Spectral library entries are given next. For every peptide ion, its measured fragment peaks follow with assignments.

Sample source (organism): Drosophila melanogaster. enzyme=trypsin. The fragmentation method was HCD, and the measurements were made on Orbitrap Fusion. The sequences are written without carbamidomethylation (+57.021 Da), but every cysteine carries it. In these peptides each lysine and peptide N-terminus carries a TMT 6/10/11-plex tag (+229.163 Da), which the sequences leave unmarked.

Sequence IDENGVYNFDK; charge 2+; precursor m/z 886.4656
110.6637   8
112.5970   8
120.0810   10 = imm(F)
134.0764   8
136.0755   10 = imm(Y)
138.5885   7
169.0972   9
175.1187   23
179.0327   8
181.0757   8
188.0735   8
188.1593   9
191.8201   8
227.9545   16
227.9648   35
230.1698   100 = cleaved tag
300.5278   9
315.2593   11 = a1
325.4265   10
343.2539   17 = b1
360.4287   9
376.2752   54 = y1
441.1954   8
456.2365   9
458.2814   31 = b2
479.0830   11
483.9874   10
491.3023   11 = y2
587.3233   21 = b3
638.3719   8 = y3
644.3571   15
672.3505   13
688.4071   10
701.3676   8 = b4
752.4152   9 = y4
758.3885   24 = b5
773.3994   20
801.3936   21
829.4612   9 = a6
857.4568   28 = b6
877.4597   10 = precursor-H2O++
915.4768   17 = y5
960.0057   8
1095.6193   10
1134.5631   14 = b8
1396.6603   13 = b10
1614.8004   19
Est. probability: 0.99

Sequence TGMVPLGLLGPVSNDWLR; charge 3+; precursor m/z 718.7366
110.0712   10
115.5290   10
120.0807   31
136.0754   12
145.4310   10
155.0814   17 = GP internal
159.0912   11 = imm(W)
166.4535   12
169.1334   16
175.1189   25 = y1
185.3356   9
218.0073   9
227.9624   47
230.1698   35 = cleaved tag
261.2856   11
268.1653   27 = PLG internal
280.6659   10
323.1031   12
329.2380   10
350.9850   10
358.2040   22
371.7523   12
399.7358   10
474.2827   22 = y3
519.2791   27 = b3
548.9559   10
560.3972   12
589.8942   10
590.3539   16 = a4
618.3473   100 = b4
641.5612   13
646.3353   12
782.4315   12
790.3834   29 = y6
800.4862   15
877.4534   12
885.5047   64 = b7
889.4496   13 = y7
986.5035   40 = y8
998.5903   18 = b8
1043.5267   42 = y9
1187.1821   12
1738.0214   11
1790.1296   11
1928.7638   11
2147.9177   13
Est. probability: 0.99

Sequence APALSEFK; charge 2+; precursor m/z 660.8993
120.0807   2 = imm(F)
141.1022   6 = PA-CO internal
156.1226   1
159.1328   2
169.0970   14 = PA internal
173.1494   6
175.1560   1
176.1595   6
186.1236   1
186.1527   5
188.1595   6
201.1227   1 = LS internal
217.0815   1 = SE internal
218.1493   2
227.9606   2
229.1665   2
229.1858   3
230.1699   100 = cleaved tag
248.1801   1
273.2120   44 = a1
282.1808   4 = PAL internal
301.2069   53 = b1
313.2420   1
315.2581   1
330.2694   1
343.2535   1
351.2015   1
354.2700   1
365.2171   2
368.2275   2
369.2125   3 = PALS internal
376.2753   18 = y1
386.2956   2
398.2593   3 = b2
414.2911   7
441.3019   5 = a3
457.3315   1
469.2968   11 = b3
480.2428   1
485.3283   18
498.2557   3 = PALSE internal
510.7984   2 = y7++
523.3439   21 = y2
539.3377   1
554.3875   4 = a4
568.3057   1
570.4167   2
581.2902   1
582.3812   8 = b4
598.4126   8
617.3262   1
626.3688   2
634.3738   2 = y3-H2O
645.3210   2 = PALSEF internal
652.3862   10 = y3
669.4129   6 = b5
694.3753   1
723.4233   24
739.4181   25 = y4
770.4594   3 = a6
791.4272   3
798.4551   8 = b6
836.5043   2
852.5024   13 = y5
862.4658   7
865.4745   3
907.5453   2
917.5217   2
923.5381   8 = y6
945.5228   3 = b7
963.5267   2
1002.5795   3 = y7-H2O
1020.5912   47 = y7
1091.6273   9
1144.6531   1
1145.6376   1
1148.6477   1
1162.6642   23
1165.6742   14
Est. probability: 0.99